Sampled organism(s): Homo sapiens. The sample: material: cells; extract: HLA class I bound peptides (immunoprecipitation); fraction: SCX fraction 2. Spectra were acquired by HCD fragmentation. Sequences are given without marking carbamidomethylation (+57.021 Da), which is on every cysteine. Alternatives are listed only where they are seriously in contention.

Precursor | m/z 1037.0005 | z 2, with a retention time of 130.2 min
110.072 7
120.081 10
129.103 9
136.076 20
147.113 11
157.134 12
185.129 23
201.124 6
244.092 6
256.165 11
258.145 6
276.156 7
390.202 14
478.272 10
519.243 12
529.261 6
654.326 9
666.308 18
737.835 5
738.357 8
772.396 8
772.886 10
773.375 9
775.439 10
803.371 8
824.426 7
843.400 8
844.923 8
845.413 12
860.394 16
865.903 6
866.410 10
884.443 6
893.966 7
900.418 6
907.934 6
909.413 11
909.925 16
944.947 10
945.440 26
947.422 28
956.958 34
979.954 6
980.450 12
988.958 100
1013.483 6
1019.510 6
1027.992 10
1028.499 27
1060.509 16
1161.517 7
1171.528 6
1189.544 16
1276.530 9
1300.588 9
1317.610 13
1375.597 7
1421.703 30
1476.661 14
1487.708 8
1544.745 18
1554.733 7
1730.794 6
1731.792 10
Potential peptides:
- LAASGEGGLQELSGHFENQ[Deamidated]K: 98%
Molecular formula: C88H137N25O33
Calculated mass: 2071.9811 Da
Protein match: Drebrin (DBN1, Q16643)
Residues: 43-62
Measured neutral mass: 2071.986 Da
Residues the ladder does not order: G5-E6, G8-L9
Interpreted peaks:
y1	147.113
y2	276.156
y3	390.202
y4	519.243
y5	666.308
y6	803.371
y7	860.394
y8	947.422
y9	1060.509
y10	1189.544
y11	1317.610
y13	1487.708
y14	1544.745
y16	1730.794
y16++	865.903
y17++	909.413
y18++	944.947
y19++	980.450
b2	185.129
b3	256.165
b6	529.261
b10	884.443
b11	1013.483
b16	1554.733
y1-H2O	129.103
y2-H2O	258.145
y10-H2O	1171.528
y11-NH3	1300.588
y17-H2O++	900.418
a2	157.134
precursor-H2O++	1027.992
precursor-NH3++	1028.499
int(LS)	201.124
int(EN)	244.092
immonium H	110.072
immonium F	120.081
y16++ M+1	866.410
y16 M+1	1731.792